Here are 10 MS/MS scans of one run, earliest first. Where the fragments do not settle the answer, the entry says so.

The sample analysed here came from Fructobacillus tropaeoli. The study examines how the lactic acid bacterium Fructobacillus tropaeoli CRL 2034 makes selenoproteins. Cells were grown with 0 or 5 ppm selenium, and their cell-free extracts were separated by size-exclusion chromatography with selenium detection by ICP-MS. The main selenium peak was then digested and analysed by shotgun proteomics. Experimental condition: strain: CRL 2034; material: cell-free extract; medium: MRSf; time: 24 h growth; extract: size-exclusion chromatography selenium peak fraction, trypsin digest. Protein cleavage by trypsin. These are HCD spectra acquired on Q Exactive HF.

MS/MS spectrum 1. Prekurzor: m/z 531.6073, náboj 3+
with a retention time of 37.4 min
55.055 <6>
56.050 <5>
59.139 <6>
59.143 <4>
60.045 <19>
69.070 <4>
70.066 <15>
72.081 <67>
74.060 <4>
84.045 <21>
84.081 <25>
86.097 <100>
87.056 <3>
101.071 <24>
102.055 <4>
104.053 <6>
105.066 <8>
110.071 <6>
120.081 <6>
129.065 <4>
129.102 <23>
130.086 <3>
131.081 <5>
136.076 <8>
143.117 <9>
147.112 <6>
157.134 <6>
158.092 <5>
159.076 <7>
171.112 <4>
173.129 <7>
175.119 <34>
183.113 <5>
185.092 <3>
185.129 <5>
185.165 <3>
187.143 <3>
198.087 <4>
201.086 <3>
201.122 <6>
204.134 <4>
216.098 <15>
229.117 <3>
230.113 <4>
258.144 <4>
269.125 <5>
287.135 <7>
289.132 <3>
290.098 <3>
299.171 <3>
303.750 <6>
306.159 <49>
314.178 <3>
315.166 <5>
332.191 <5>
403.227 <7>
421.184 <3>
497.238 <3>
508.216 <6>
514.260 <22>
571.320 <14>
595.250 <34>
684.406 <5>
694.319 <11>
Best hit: KSGLQGISQVSSDMR
Match confidence: very strong, 99%
Bond coverage: 8 of 14
Fragment matches:
  86.097 imm(L/I)
  72.081 imm(V)
  306.159 y2
  175.119 y1
  595.250 y5
  84.081 imm(K-NH3)
  101.071 imm(Q)
  84.045 imm(Q-NH3)
  60.045 imm(S)
  216.098 SQ internal
  571.320 b6
  694.319 y6
  143.117 GL-CO internal
  173.129 IS-CO internal
  201.122 IS internal
  508.216 y4
  104.053 imm(M)
  158.092 y1-NH3
  183.113 IS-H2O internal
  315.166 SQV internal
  684.406 b7
  258.144 SGL internal
  171.112 GL internal
  198.087 SQ-H2O internal
  289.132 y2-NH3
  421.184 y3
  299.171 GLQ internal
  290.098 SSD internal

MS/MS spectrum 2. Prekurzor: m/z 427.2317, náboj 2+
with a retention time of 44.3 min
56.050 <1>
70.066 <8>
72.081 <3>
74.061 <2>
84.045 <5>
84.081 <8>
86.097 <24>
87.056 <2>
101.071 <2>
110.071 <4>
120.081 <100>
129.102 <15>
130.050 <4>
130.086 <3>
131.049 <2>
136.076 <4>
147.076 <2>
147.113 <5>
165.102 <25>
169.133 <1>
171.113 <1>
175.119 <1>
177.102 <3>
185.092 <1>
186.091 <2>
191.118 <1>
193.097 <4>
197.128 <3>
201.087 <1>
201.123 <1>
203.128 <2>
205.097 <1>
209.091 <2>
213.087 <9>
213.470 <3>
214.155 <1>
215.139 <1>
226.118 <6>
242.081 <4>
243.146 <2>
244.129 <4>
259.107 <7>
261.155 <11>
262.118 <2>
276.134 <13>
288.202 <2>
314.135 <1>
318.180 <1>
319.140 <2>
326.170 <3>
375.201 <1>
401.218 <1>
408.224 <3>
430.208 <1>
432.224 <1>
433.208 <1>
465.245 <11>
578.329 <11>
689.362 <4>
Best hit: FQIGFNK
Match confidence: very strong, 99%
Bond coverage: 5 of 6
Fragment matches:
  120.081 imm(F)
  86.097 imm(L/I)
  129.102 y1-H2O
  276.134 b2
  578.329 y5
  261.155 y2
  465.245 y4
  84.081 imm(K-NH3)
  259.107 b2-NH3
  147.113 y1
  84.045 imm(Q-NH3)
  244.129 y2-NH3
  689.362 y6-NH3
  408.224 y3
  130.086 y1-NH3
  177.102 GF-CO internal
  262.118 FN internal
  87.056 imm(N)
  319.140 GFN internal
  243.146 y2-H2O
  101.071 imm(Q)
  205.097 GF internal
  318.180 IGF internal
  432.224 IGFN internal
  171.113 IG internal

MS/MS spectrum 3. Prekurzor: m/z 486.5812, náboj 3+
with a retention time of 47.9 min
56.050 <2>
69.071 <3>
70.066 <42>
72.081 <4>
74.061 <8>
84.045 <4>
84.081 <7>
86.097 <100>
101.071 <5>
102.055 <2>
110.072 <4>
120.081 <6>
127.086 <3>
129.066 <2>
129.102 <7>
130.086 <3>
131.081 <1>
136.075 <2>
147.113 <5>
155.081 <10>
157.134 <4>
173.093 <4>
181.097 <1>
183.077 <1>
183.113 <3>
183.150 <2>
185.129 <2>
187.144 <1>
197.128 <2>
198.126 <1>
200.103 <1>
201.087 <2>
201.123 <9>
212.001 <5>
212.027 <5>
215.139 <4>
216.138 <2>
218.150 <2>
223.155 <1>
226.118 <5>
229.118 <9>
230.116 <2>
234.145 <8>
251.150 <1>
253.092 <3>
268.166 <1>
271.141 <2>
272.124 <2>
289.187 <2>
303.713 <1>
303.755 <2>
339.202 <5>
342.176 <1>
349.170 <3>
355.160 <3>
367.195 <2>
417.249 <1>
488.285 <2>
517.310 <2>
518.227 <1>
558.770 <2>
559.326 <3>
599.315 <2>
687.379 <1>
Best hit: LDIPGAEYLHDSK
Match confidence: very strong, 99%
Bond coverage: 6 of 12
Fragment matches:
  86.097 imm(L/I)
  70.066 imm(P)
  155.081 PG internal
  229.118 b2
  201.123 a2
  234.145 y2
  74.061 y1++
  129.102 y1-H2O
  84.081 imm(K-NH3)
  339.202 IPGA internal
  147.113 y1
  226.118 PGA internal
  101.071 GA-CO internal
  173.093 AE-CO internal
  110.072 imm(H)
  84.045 imm(E-H2O)
  349.170 y3
  355.160 PGAE internal
  130.086 y1-NH3
  253.092 HD internal
  127.086 PG-CO internal
  136.075 imm(Y)
  558.770 y10++
  129.066 GA internal
  102.055 imm(E)
  201.087 AE internal
  599.315 y5
  518.227 PGAEY internal
  183.077 AE-H2O internal
  251.150 LH internal
  268.166 IPG internal
  223.155 LH-CO internal

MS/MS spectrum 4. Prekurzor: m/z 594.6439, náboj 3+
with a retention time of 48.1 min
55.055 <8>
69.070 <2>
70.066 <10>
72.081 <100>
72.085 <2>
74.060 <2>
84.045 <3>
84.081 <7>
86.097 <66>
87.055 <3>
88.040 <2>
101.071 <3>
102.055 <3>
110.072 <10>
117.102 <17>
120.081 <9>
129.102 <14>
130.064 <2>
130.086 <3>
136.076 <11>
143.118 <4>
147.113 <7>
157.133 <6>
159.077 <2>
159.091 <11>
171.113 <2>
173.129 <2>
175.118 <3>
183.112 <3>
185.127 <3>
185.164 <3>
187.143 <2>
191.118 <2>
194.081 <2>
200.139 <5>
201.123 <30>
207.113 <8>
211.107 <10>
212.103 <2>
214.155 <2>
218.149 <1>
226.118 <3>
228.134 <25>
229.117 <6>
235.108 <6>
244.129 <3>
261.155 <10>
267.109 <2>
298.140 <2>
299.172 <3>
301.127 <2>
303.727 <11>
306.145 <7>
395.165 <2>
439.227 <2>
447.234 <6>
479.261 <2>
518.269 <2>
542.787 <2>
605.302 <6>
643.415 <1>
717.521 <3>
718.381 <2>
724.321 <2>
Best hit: VQISEHGAELISAWNK
Match confidence: strong, 90%
Bond coverage: 7 of 15
Fragment matches:
  72.081 imm(V)
  86.097 imm(L/I)
  201.123 IS internal
  228.134 b2
  129.102 y1-H2O
  159.091 imm(W)
  211.107 b2-NH3
  261.155 y2
  110.072 imm(H)
  147.113 y1
  84.081 imm(K-NH3)
  605.302 y5
  447.234 y3
  200.139 a2
  244.129 y2-NH3
  87.055 imm(N)
  101.071 imm(Q)
  130.086 y1-NH3
  84.045 imm(E-H2O)
  102.055 imm(E)
  183.112 IS-H2O internal
  74.060 y1++
  718.381 y6
  173.129 IS-CO internal
  267.109 EH internal
  518.269 y4
  301.127 WN internal
  395.165 EHGA internal
  159.077 SA internal

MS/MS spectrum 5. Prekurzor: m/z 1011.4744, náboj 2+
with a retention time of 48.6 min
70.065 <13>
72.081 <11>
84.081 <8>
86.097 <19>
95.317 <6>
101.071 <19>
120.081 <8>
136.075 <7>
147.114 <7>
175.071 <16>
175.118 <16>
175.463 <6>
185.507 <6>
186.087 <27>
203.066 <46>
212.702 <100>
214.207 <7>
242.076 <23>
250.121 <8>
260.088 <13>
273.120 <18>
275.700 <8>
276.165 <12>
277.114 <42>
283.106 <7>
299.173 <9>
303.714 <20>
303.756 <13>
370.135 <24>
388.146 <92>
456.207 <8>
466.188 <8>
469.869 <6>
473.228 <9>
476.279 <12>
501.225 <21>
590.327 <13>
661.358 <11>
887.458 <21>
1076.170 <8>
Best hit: DSGQIYDENLPEANSLTR
Match confidence: very strong, 99%
Bond coverage: 10 of 17
Fragment matches:
  388.146 b4
  203.066 b2
  186.087 GQ internal
  370.135 b4-H2O
  242.076 b3-H2O
  501.225 b5
  887.458 y8
  101.071 imm(Q)
  86.097 imm(L/I)
  273.120 SGQ internal
  175.071 a2
  175.118 y1
  590.327 y5
  260.088 b3
  70.065 imm(P)
  476.279 y4
  276.165 y2
  661.358 y6
  299.173 GQI internal
  136.075 imm(Y)

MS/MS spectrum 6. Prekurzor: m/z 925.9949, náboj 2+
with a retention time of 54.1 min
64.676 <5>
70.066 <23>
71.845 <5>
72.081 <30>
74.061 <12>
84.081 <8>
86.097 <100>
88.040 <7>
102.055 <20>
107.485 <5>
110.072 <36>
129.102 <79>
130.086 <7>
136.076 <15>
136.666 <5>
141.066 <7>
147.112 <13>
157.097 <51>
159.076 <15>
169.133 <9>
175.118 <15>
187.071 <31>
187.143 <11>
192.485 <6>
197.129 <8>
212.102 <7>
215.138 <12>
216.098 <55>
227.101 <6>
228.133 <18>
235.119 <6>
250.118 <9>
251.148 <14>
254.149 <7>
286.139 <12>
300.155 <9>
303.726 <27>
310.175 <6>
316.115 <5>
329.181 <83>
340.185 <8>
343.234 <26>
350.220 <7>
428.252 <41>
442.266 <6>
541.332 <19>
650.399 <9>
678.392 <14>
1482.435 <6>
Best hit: TNIVLHPADDLM(ox)QVLR
Match confidence: strong, 90%
Bond coverage: 6 of 15
Fragment matches:
  86.097 imm(L/I)
  329.181 b3
  216.098 b2
  428.252 b4
  110.072 imm(H)
  187.071 AD internal
  72.081 imm(V)
  70.066 imm(P)
  541.332 b5
  228.133 NI internal
  159.076 AD-CO internal
  175.118 y1
  678.392 b6
  251.148 LH internal
  74.061 a1
  650.399 a6
  88.040 imm(D)
  350.220 VLH internal
  235.119 HP internal

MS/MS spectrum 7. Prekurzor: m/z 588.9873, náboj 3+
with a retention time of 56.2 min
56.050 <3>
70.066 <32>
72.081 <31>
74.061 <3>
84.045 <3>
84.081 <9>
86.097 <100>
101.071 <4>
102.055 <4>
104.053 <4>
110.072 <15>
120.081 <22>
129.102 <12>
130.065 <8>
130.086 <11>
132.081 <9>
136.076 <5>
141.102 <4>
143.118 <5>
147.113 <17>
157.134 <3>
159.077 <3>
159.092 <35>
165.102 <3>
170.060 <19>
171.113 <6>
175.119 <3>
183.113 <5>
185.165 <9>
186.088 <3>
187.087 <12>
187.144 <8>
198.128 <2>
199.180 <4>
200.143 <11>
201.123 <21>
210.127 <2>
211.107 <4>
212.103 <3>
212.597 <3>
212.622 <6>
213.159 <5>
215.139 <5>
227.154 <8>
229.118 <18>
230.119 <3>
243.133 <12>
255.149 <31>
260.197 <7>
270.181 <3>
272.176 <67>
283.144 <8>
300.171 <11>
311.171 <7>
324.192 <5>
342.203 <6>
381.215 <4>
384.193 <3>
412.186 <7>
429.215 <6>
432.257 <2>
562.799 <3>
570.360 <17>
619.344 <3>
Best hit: WIEVLGAGMTHPNVLK
Match confidence: strong, 90%
Bond coverage: 7 of 15
Fragment matches:
  86.097 imm(L/I)
  272.176 a2
  159.092 imm(W)
  70.066 imm(P)
  72.081 imm(V)
  201.123 EV-CO internal
  229.118 EV internal
  147.113 y1
  570.360 y5
  110.072 imm(H)
  129.102 y1-H2O
  243.133 IE internal
  300.171 b2
  130.086 y1-NH3
  185.165 VL-CO internal
  84.081 imm(K-NH3)
  260.197 y2
  311.171 PNV internal
  429.215 b3
  342.203 IEV internal
  171.113 LG internal
  215.139 IE-CO internal
  324.192 IEV-H2O internal
  213.159 VL internal
  143.118 LG-CO internal
  104.053 imm(M)
  102.055 imm(E)
  211.107 EV-H2O internal
  84.045 imm(E-H2O)
  74.061 y1++
  186.088 GAG internal
  212.103 PN internal
  270.181 VLG internal
  562.799 y11++
  619.344 y12++

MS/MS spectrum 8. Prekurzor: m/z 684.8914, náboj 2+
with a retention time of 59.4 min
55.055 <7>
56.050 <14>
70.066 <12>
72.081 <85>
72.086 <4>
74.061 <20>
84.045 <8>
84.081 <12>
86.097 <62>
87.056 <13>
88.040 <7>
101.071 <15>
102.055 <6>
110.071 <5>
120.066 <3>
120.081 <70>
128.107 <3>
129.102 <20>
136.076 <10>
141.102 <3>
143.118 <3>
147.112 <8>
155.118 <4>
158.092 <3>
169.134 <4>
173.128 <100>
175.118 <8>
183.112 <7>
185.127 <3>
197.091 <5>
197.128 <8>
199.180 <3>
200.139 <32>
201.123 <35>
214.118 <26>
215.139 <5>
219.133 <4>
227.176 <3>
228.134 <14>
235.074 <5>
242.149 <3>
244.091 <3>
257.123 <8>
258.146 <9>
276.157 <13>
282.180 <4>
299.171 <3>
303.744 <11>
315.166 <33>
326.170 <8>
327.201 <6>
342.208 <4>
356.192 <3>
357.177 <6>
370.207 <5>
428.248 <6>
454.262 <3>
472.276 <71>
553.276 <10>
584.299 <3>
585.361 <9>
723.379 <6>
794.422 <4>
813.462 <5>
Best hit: TVNLQDLLPVEK
Match confidence: very strong, 99%
Bond coverage: 8 of 11
Fragment matches:
  173.128 a2
  72.081 imm(V)
  472.276 y4
  86.097 imm(L/I)
  201.123 b2
  315.166 b3
  200.139 NL-CO internal
  214.118 VN internal
  74.061 a1
  129.102 y1-H2O
  101.071 imm(Q)
  228.134 NL internal
  276.157 y2
  87.056 imm(N)
  70.066 imm(P)
  84.081 imm(K-NH3)
  258.146 y2-H2O
  585.361 y5
  326.170 PVE internal
  197.128 PV internal
  147.112 y1
  84.045 imm(E-H2O)
  88.040 imm(D)
  183.112 b2-H2O
  357.177 LQD internal
  428.248 b4
  327.201 VNL internal
  102.055 imm(E)
  813.462 y7
  169.134 PV-CO internal
  356.192 NLQ internal
  227.176 LL internal
  199.180 LL-CO internal
  242.149 LQ internal
  244.091 QD internal
  454.262 y4-H2O

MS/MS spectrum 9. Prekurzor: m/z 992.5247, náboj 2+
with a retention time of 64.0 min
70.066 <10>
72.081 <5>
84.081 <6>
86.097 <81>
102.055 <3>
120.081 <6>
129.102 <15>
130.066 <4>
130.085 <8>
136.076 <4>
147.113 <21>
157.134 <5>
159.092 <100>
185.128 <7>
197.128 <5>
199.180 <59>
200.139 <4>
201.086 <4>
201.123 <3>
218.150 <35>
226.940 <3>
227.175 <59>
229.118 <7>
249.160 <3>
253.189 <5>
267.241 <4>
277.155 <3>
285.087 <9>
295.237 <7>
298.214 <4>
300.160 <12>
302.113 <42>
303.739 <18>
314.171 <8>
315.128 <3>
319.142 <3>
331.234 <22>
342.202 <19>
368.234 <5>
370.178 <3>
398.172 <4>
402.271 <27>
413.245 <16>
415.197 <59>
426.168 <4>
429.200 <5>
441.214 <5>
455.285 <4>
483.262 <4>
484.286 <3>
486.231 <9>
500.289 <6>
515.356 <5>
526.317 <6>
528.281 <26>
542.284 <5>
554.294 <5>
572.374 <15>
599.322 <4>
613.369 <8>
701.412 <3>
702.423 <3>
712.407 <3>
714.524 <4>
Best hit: ILWDLAEADQQEGLALAK
Match confidence: very strong, 98%
Bond coverage: 10 of 17
Fragment matches:
  159.092 imm(W)
  86.097 imm(L/I)
  227.175 b2
  199.180 a2
  415.197 LWD internal
  302.113 WD internal
  218.150 y2
  402.271 y4
  528.281 b4
  331.234 y3
  147.113 y1
  572.374 y6
  129.102 y1-H2O
  486.231 WDLA internal
  314.171 LAE internal
  130.085 y1-NH3
  185.128 LA internal
  229.118 DL internal
  500.289 a4
  84.081 imm(K-NH3)
  157.134 LA-CO internal
  429.200 DLAE internal
  515.356 y5
  200.139 y2-H2O
  201.086 AE internal
  298.214 LAL internal
  102.055 imm(E)
  712.407 b6
  201.123 y2-NH3
  701.412 y7
  315.128 ADQ internal

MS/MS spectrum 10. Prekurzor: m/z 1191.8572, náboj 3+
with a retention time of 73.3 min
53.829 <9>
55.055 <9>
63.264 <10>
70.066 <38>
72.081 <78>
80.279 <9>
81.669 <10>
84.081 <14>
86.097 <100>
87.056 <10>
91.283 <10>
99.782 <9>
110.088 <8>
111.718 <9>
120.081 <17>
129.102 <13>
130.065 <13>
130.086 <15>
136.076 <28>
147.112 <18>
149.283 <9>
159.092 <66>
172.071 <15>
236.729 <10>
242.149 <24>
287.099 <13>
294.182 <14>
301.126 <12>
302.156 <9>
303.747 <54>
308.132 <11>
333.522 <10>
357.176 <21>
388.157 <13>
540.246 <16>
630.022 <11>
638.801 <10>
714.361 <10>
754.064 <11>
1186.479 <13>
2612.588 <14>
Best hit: LQDSQNGNFDIVVSNWNGDYPDGSTFYDMFK
Match confidence: weak, 60%
Fragment matches:
  86.097 imm(L/I)
  72.081 imm(V)
  159.092 imm(W)
  70.066 imm(P)
  136.076 imm(Y)
  242.149 b2
  357.176 b3
  147.112 y1
  120.081 imm(F)
  540.246 y4
  130.086 y1-NH3
  172.071 NG internal
  294.182 y2
  84.081 imm(K-NH3)
  287.099 NGD internal
  129.102 y1-H2O
  301.126 NW internal
  87.056 imm(N)